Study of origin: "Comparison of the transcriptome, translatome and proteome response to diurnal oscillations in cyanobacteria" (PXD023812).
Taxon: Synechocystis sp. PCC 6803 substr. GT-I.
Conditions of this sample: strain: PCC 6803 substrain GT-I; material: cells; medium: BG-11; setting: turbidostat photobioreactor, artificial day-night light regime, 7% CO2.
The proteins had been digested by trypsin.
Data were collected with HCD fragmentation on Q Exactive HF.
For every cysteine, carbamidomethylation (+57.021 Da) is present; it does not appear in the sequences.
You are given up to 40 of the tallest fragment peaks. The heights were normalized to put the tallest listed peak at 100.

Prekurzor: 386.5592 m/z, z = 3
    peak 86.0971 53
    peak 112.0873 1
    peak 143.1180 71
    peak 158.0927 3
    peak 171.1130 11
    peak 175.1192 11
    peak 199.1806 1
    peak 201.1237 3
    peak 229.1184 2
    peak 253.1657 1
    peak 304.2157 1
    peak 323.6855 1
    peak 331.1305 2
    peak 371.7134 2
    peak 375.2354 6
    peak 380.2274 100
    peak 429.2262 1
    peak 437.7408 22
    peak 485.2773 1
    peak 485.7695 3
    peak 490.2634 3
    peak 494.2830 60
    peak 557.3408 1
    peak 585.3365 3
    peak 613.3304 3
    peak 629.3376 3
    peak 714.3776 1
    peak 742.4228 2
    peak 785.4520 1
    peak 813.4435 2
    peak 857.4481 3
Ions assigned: 175.12 (y1), 375.24 (y3), 490.26 (y4), 323.69 (y5^2+), 380.23 (y6^2+), 437.74 (y7^2+), 494.28 (y8^2+), 171.11 (b2), 158.09 (y1-NH3), 629.34 (y5-NH3), 742.42 (y6-NH3), 371.71 (y6-NH3^2+), 857.45 (y7-NH3), 429.23 (y7-NH3^2+), 485.28 (y8-H2O^2+), 485.77 (y8-NH3^2+), 143.12 (a2), 201.12 (internal TV), 229.12 (internal LD), 86.10 (imm(L/I)), 112.09 (imm(R-NH3))
Proposed peptide: GLLDIRDTVR, probability 99%
Theoretical neutral mass: 1156.6564 Da
Mass error: -0.6 ppm
Matched intensity: 96%
Bond coverage: 7 of 9
From protein: Sulfolipid biosynthesis protein SqdB (sqdB, P73128)
Protein's organism: Synechocystis sp.
Precursor neutral mass: 1156.656 Da
Order not shown by the fragments: G1-L2, T8-V9